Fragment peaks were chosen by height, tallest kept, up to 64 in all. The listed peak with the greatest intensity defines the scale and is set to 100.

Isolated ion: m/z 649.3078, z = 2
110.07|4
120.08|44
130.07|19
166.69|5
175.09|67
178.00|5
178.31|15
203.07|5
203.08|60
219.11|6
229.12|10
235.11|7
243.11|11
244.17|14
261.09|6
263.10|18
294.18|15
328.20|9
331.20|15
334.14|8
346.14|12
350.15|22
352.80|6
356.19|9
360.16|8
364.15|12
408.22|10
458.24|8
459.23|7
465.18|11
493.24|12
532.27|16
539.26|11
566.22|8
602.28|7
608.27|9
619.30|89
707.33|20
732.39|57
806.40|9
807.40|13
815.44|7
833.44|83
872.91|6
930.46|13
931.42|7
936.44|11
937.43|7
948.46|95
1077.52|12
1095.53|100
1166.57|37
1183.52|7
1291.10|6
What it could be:
1. MAFDTISSNSPK 0.99
Modified residues: none
Formula: C55H88N14O20S
Theoretical neutral mass: 1296.6020 Da
Matched intensity: 77%
Bonds covered: 9 of 11
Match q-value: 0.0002
Measured neutral mass: 1296.601 Da
Marked peaks: [(120.08, "imm(F)"), (175.09, "a2"), (203.08, "b2"), (219.11, "int AF"), (235.11, "int FD-CO"), (244.17, "y2"), (263.10, "int FD"), (331.20, "y3"), (334.14, "int AFD"), (346.14, "int FDT-H2O"), (350.15, "b3"), (364.15, "int FDT"), (408.22, "y8-H2O 2+"), (465.18, "b4"), (532.27, "y5"), (539.26, "y10-H2O 2+"), (566.22, "b5"), (602.28, "y6-NH3"), (619.30, "y6"), (732.39, "y7"), (833.44, "y8"), (930.46, "y9-H2O"), (948.46, "y9"), (1077.52, "y10-H2O"), (1095.53, "y10"), (1166.57, "y11")]
Further peaks fit a co-eluting peptide: LDMEVVDGSSSR (2+), giving b2 229.12, b3 360.16, y5 493.24, y7 707.33, y8 806.40

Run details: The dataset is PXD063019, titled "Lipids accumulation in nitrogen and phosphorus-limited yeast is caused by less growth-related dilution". Species in the dataset: Yarrowia lipolytica and Rhodotorula toruloides. Digestion of the proteins employed trypsin. Fragmentation type: HCD.